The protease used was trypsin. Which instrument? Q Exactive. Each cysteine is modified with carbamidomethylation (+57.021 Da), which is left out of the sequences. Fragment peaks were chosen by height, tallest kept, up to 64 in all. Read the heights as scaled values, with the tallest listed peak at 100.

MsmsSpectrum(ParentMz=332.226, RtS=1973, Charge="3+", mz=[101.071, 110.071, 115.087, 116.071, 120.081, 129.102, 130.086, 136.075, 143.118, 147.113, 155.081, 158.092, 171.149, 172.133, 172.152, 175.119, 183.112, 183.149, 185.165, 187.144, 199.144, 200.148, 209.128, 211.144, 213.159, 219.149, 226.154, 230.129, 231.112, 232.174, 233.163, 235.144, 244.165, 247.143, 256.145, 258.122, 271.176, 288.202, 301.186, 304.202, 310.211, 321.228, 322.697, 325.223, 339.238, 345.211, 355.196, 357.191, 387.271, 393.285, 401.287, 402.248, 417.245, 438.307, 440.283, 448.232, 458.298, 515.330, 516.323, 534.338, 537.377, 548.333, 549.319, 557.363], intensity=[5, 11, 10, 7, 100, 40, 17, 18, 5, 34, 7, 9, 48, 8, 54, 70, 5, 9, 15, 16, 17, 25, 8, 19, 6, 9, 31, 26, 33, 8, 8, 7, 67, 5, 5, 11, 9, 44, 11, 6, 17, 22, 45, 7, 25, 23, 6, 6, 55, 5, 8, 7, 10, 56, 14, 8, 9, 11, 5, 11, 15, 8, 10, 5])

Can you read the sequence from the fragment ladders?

For precursor m/z 332.226 and charge 3+: neutral mass 993.656 Da.

The y series is read from the C-terminus and starts from water plus a proton (19.018):
y1 147.113: +128.095 = K
y2 244.165: +97.052 = P
y3 345.211: +101.046 = T
y4 458.298: +113.087 = L/I
y5 557.363: +99.065 = V
Difference between MH+ and the last y ion: 437.30 = an open gap

From the N-terminus, the b series, with one proton (1.007) as its origin:
b2 226.154: +225.147 = possibly K + P
b3 339.238: +113.084 = L/I
b4 438.307: +99.069 = V
b5 537.377: +99.070 = V

That gives <gap 225.147>LVVLTPK; these steps do not settle the rest. I and L are not distinguished.

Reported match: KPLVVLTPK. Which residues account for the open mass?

KP accounts for the 225.147 gap (calc. 225.148).
Whole peptide: calculated 993.659 Da, measured 993.656.

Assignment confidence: 0.99
Interpreted peaks: y2 = 244.165 | b4 = 438.307 | y1-H2O = 129.102 | y1 = 147.113 | b2 = 226.154 | b3 = 339.238 | y3 = 345.211 | b3-H2O = 321.228 | b4-NH3 2+ = 211.144 | y1-NH3 = 130.086 | int. PLV = 310.211 | b5 = 537.377 | y4-H2O = 440.283 | y4 = 458.298 | b2-NH3 = 209.128 | y5 = 557.363